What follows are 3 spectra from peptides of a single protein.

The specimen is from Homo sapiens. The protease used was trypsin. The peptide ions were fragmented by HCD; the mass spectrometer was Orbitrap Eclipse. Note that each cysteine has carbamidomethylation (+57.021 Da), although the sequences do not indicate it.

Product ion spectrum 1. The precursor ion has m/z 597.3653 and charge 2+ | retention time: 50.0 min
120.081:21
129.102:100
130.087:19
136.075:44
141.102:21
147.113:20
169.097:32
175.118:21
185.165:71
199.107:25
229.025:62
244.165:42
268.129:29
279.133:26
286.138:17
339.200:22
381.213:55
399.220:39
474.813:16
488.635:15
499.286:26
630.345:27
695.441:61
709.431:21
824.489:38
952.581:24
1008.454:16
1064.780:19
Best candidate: GALKEPLQLPK (99%)
Explained peaks: [(129.102, "y1-H2O"), (130.087, "y1-NH3"), (147.113, "y1"), (244.165, "y2"), (339.200, "int. PLQ"), (499.286, "b5"), (695.441, "y6"), (709.431, "b7"), (824.489, "y7"), (952.581, "y8")]

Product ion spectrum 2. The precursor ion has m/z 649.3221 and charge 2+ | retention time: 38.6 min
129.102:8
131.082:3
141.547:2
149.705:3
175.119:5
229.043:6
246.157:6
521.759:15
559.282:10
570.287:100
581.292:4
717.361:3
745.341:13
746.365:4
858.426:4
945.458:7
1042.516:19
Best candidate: SAPPSLGEPSEAR (99%)
Explained peaks: [(131.082, "a2"), (175.119, "y1"), (246.157, "y2"), (521.759, "y10++"), (559.282, "y5"), (570.287, "y11++"), (581.292, "int. PPSLGE"), (745.341, "y7"), (858.426, "y8"), (945.458, "y9"), (1042.516, "y10")]

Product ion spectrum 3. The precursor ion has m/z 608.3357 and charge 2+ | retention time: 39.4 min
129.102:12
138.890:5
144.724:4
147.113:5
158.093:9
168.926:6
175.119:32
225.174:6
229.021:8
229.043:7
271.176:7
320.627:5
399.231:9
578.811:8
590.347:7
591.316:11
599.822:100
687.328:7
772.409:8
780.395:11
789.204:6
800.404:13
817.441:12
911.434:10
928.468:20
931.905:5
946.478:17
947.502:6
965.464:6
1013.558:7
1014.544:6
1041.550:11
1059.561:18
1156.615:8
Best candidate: RLEQCLQLR (99%)
Explained peaks: [(158.093, "y1-NH3"), (175.119, "y1"), (271.176, "y2-NH3"), (399.231, "b3"), (599.822, "precursor-NH3++"), (687.328, "b5"), (772.409, "a6"), (800.404, "b6"), (817.441, "y6"), (911.434, "b7-NH3"), (928.468, "b7"), (946.478, "y7"), (1013.558, "a8"), (1041.550, "b8"), (1059.561, "y8")]

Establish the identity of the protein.
Kalirin (KALRN, O60229).